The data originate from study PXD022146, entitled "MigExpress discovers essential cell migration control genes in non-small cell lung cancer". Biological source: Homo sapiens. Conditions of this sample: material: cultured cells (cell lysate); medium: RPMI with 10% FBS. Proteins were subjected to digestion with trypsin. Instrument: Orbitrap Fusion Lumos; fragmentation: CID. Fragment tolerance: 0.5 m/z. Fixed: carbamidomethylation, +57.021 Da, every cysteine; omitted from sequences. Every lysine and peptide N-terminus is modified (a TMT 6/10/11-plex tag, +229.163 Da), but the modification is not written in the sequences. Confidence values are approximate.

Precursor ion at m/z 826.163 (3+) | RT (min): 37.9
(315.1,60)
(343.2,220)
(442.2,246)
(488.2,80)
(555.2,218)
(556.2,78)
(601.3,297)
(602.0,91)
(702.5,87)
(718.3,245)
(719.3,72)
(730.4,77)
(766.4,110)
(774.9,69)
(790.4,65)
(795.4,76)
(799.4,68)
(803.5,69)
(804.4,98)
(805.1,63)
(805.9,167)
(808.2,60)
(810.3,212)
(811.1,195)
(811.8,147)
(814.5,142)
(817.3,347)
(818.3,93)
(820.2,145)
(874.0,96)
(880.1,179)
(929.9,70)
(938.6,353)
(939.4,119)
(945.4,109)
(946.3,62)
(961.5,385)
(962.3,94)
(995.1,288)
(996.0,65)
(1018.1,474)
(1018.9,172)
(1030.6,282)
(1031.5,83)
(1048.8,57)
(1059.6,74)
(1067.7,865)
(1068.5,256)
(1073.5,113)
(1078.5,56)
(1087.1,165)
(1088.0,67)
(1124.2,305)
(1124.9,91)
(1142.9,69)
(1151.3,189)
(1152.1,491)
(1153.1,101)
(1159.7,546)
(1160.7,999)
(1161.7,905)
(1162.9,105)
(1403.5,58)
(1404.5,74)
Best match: IVIYVQQTTNKELAIER (very strong, 99%)
Molecular formula: C106[13C]8H192N26[15N]2O32; Theoretical neutral mass: 2475.4467 Da; Intensity explained: 51%; Bond coverage: 13 of 16; Source protein: Rab GTPase-activating protein 1 (RABGAP1, Q9Y3P9); Position in protein: 329-345; Measured neutral mass: 2475.467 Da; Residues the ladder does not order: T8-K11
Peak assignments: 315.1 -> a1, 343.2 -> b1, 442.2 -> b2, 488.2 -> y4, 555.2 -> b3, 556.2 -> b3 isotope, 601.3 -> y5, 702.5 -> y10++, 718.3 -> b4, 719.3 -> b4 isotope, 730.4 -> y6, 766.4 -> y11++, 799.4 -> b5-H2O, 817.3 -> b5, 818.3 -> b5 isotope, 820.2 -> parent-H2O+++, 874.0 -> b11++, 880.1 -> y13++, 938.6 -> b12++, 945.4 -> b6, 946.3 -> b6 isotope, 961.5 -> y14++, 995.1 -> b13++, 1018.1 -> y15++, 1030.6 -> b14++, 1067.7 -> y16++, 1073.5 -> b7, 1087.1 -> b15++, 1152.1 -> b16++